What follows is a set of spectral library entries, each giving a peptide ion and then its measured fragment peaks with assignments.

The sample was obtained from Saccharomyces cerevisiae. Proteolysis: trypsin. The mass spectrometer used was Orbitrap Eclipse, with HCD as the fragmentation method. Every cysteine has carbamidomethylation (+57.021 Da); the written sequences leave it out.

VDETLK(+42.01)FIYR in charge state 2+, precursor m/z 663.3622
120.081:26 [immonium F]
126.086:5
126.092:87 [immonium K(ac)-NH3]
136.076:48 [immonium Y]
143.118:7 [immonium K(ac)]
159.092:21
169.098:10
173.129:5
174.160:5
175.120:36 [y1]
181.562:31
181.572:11
183.150:6
185.165:7
187.072:5
187.108:13 [a2]
187.145:6
197.129:8
199.108:5
199.181:15
201.124:5
211.146:5
213.088:6
215.104:26 [b2]
215.140:6
227.176:11
228.135:24
232.141:8
245.078:7
249.161:5
258.162:5
282.146:8
283.142:6
284.198:10
285.157:5
300.157:6
315.042:6
321.158:5 [y2-NH3]
326.172:6
338.183:19 [y2]
344.146:7 [b3]
346.125:7 [int DET]
356.229:5
360.200:8
373.219:5
386.220:12
406.754:7
414.215:50
427.183:6 [b4-H2O]
451.267:10 [y3]
460.253:10
471.988:6
474.243:13
485.290:8
492.177:7
496.997:8
504.228:11
513.281:6
528.230:6
548.320:20
553.279:11
556.223:5
571.290:8
574.238:16
581.292:8
587.327:18
589.295:16
593.224:5
598.336:40 [y4]
599.288:8
616.379:10
645.253:5
693.368:7
716.370:16
718.339:17
747.389:9
758.351:6
763.292:7
768.441:56 [y5]
803.402:40
812.500:100
821.431:11
879.991:6
881.524:30 [y6]
888.476:11
893.340:5
904.418:35
910.362:9
911.568:13
916.485:17
971.505:11 [b8-NH3]
982.572:31 [y7]
1017.499:10
1079.555:6
1080.556:8
1097.648:8
1111.615:20 [y8]
1115.644:7
1154.674:6
1226.640:31 [y9]
ID confidence: near certain

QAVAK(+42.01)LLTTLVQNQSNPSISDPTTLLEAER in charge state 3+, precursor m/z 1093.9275
157.097:3 [int PS-CO]
157.509:3
161.012:3
167.082:3 [int PS-H2O]
175.119:13 [y1]
177.593:3
181.561:45
181.572:29
185.093:4 [int PS]
188.210:3
200.103:4 [b2]
226.083:7
227.067:5
228.134:4 [int VQ]
232.141:5
242.151:6 [int AK(+42.01)]
243.109:8 [int QN]
276.135:13
280.166:4 [int PSI-H2O]
282.144:6 [b3-NH3]
285.157:14
292.130:17
293.114:12
294.953:46
298.177:4 [int PSI]
299.173:12 [b3]
302.184:5
318.181:5
325.492:3
330.167:5
334.177:5
339.203:4
341.146:9
341.219:8 [int VAK(+42.01)]
341.534:4
354.141:4
355.235:7 [int AK(+42.01)L]
358.162:29
370.209:10 [b4]
375.199:10 [y3]
384.226:6
437.277:5
438.238:3
438.274:4
440.181:5
455.262:11 [int LVQN]
457.230:17
488.287:5
500.237:10 [int PSISD]
504.206:6
504.244:12 [y4]
506.226:7
508.313:5
517.920:7
521.236:7
523.289:10 [b5-NH3]
540.313:9 [b5]
554.328:4
617.326:10 [y5]
635.388:7 [b6-H2O]
636.373:8 [b6-NH3]
653.399:12 [b6]
674.316:10
730.414:6 [y6]
731.407:5
738.037:4
741.378:42
741.437:4
764.897:6 [y14++]
765.398:9 [y14++ M+1]
766.481:10 [b7]
821.383:13
831.455:5 [y7]
894.456:7
911.486:7
932.563:7
940.454:4
946.497:6
949.440:5
950.571:6 [b9-H2O]
968.461:4
1029.558:100 [y9]
1063.648:7 [b10-H2O]
1065.650:5
1130.513:19
1144.585:11 [y10]
1231.616:43 [y11]
1277.581:7
1344.698:9 [y12]
1346.700:5
1431.739:10 [y13]
1511.763:5 [y14-NH3]
1528.788:48 [y14]
1642.835:9 [y15]
1729.872:9 [y16]
1859.915:4
ID confidence: near certain

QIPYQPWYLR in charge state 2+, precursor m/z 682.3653
120.081:27
126.092:41
129.066:7
129.103:4
136.076:45 [immonium Y]
143.118:6
169.134:6
175.120:21 [y1]
181.560:12
181.571:15
183.150:6
187.108:4
187.144:4
196.145:14
197.129:21
199.108:10
199.171:5
199.181:70
199.192:4
203.085:4
211.145:5
213.088:4
214.156:44 [a2]
215.140:5
217.137:5
224.140:8 [b2-H2O]
227.104:5
227.176:27
233.129:12
242.151:12 [b2]
243.135:9
253.094:6
256.203:5
258.146:6
261.124:12
271.177:4 [y2-NH3]
286.141:7
288.204:14 [y2]
294.954:7
318.113:23
350.686:17
353.220:8
378.192:5
387.133:6
389.185:27 [int PYQ]
417.181:12
422.729:5
451.267:5 [y3]
457.157:11
474.269:11
482.263:6
483.723:6
484.223:10
498.267:9
500.272:5
509.247:12
561.794:6 [y8++]
592.220:4
603.310:12
613.360:8
620.220:4
633.882:4
651.809:34
679.353:11
685.437:4
700.364:64
701.842:6
702.354:4
734.400:55 [y5]
740.341:8
741.344:8
771.884:6
772.463:5
792.436:10
795.454:5
808.386:7
843.908:11
844.411:15
845.428:4 [y6-NH3]
862.460:13 [y6]
869.383:5
871.386:4
900.914:4
909.429:21
909.931:29
921.484:6
966.445:18
966.571:4
967.441:29
1025.520:8 [y7]
1026.416:4
1050.522:18
1056.617:7
1069.499:7
1122.575:100 [y8]
1122.718:5
1123.710:5
1165.551:24
1169.698:4
1302.611:36
ID confidence: near certain

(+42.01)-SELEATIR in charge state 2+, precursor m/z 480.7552
102.055:21 [a1]
110.071:2
112.039:9
120.081:4
126.092:12
127.087:1
129.066:1
129.102:1
130.050:21 [b1]
136.076:4
141.103:2
143.070:2
155.082:2
158.093:2 [y1-NH3]
175.120:18 [y1]
179.107:1
181.559:2
181.569:7
187.108:1
187.145:1 [int TI-CO]
190.054:1
197.129:10 [int TI-H2O]
199.072:10
201.087:1 [int EA]
211.072:1
213.088:2
213.994:2
215.140:13 [int TI]
225.124:4 [int EL-H2O]
232.004:1
237.124:1
241.083:44 [b2-H2O]
241.999:2
243.135:8 [int EL]
244.094:1
255.007:1
259.093:10 [b2]
268.166:2
271.177:5 [y2-NH3]
284.125:2 [int EAT-H2O]
288.204:8 [y2]
302.136:2 [int EAT]
326.172:3
333.207:1
343.191:4
344.183:4 [a3]
345.227:1
351.204:1
353.179:2
354.167:5 [b3-H2O]
360.191:1
361.202:8
369.214:1
371.186:5
372.177:9 [b3]
372.225:3 [y3-NH3]
379.212:3
388.185:3
389.197:16
389.252:19 [y3]
397.210:1
399.181:4
406.196:1
407.207:4
416.178:1
417.192:5
435.203:4
442.279:4 [y4-H2O]
443.262:2 [y4-NH3]
454.974:7
460.289:61 [y4]
463.246:1
464.969:3
465.955:4
471.749:2 [precursor-H2O++]
490.960:7
501.221:2 [b4]
508.289:2
545.305:1
571.321:12 [y5-H2O]
585.373:4
587.335:1
589.332:100 [y5]
599.296:1
604.343:1
684.404:2 [y6-H2O]
694.334:2
699.383:1
702.415:46 [y6]
770.421:2
813.448:5 [y7-H2O]
831.458:7 [y7]
ID confidence: near certain